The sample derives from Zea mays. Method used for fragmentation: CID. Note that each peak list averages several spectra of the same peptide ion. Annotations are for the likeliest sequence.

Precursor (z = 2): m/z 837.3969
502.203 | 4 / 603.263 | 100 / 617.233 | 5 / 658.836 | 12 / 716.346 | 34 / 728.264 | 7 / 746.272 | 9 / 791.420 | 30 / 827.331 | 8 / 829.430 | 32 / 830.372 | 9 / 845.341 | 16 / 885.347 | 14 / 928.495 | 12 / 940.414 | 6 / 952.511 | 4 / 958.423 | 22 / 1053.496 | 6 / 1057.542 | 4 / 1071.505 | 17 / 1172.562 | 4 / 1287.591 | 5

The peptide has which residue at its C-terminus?
R, that is, arginine.

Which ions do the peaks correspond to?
{"y5": 603.263, "y6": 716.346, "y7": 829.430, "y8": 928.495, "y9": 1057.542, "y10": 1172.562, "y11": 1287.591, "b5": 502.203, "b6": 617.233, "b7": 746.272, "b8": 845.341, "b9": 958.423, "b10": 1071.505, "b7-18": 728.264, "b8-18": 827.331, "b9-18": 940.414, "b10-18": 1053.496}

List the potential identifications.
GSLEDDEVLIPDESR
Match probability: 99%
Alternative assignments: none

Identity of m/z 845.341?
m/z 845.341 is due to b8, that is, the first 8 residues (GSLEDDEV), charge 1+.

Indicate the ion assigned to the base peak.
The annotation at m/z 603.263 is y5, which stands for the last 5 residues (PDESR), charge 1+.

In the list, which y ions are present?
y5, y6, y7, y8, y9, y10 and y11.